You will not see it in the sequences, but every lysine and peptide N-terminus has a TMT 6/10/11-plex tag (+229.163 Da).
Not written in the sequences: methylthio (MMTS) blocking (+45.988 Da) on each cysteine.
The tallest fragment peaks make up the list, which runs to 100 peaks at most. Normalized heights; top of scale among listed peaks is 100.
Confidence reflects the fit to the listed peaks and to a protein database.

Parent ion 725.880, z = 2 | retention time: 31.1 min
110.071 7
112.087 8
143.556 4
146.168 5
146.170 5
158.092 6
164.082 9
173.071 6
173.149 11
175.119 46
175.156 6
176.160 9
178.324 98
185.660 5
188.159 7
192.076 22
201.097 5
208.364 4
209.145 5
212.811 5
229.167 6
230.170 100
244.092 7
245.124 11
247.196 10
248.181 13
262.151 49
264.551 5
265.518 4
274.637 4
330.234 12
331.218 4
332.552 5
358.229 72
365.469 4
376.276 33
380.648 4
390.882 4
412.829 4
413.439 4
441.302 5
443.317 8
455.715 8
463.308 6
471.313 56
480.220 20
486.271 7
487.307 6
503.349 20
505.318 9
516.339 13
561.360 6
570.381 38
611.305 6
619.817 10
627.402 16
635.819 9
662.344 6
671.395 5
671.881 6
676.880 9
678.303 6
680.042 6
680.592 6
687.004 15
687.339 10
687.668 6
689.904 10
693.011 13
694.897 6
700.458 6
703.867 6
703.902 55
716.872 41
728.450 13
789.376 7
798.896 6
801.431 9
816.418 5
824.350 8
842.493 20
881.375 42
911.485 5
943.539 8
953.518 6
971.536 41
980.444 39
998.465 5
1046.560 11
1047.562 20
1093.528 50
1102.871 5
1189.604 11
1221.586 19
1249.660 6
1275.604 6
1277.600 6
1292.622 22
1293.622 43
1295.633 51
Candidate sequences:
- QLVGTNEW[Dioxidation]SR [0.90]
Mods: dioxidation on W8; Chemical formula: C59[13C]4H100N17[15N]O21; Calculated monoisotopic mass: 1449.7415 Da; Intensity explained: 47%; Bond coverage: 9 of 9; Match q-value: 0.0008; Protein's organism: Mus musculus; Order not fixed by the main ion series: none
Peak identities:
- y1+, 175.119
- y2+, 262.151
- y3+, 480.220
- y6+, 824.350
- y7+, 881.375
- y8+, 980.444
- y9+, 1093.528
- b1+, 358.229
- b2+, 471.313
- b3+, 570.381
- b4+, 627.402
- b5+, 728.450
- b6+, 842.493
- b7+, 971.536
- b8+, 1189.604
- y1-NH3+, 158.092
- y2-NH3+, 245.124
- b7-H2O+, 953.518
- a1+, 330.234
- a2+, 443.317
- a5+, 700.458
- a7+, 943.539
- parent-H2O++, 716.872
- imm(R-NH3), 112.087
- whole tag, 230.170

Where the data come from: Origin (species): Mus musculus. Experimental condition: strain: C57BL/6J; material: quadriceps muscle; extract: TiO2 phosphopeptide enrichment (acetyl-lysine flow-through); sex: male; mixed groups: young, aged, aged + Corylin, pooled reference. Enzyme used for proteolysis: trypsin. The mass spectrometer used for acquisition was Orbitrap Fusion Lumos.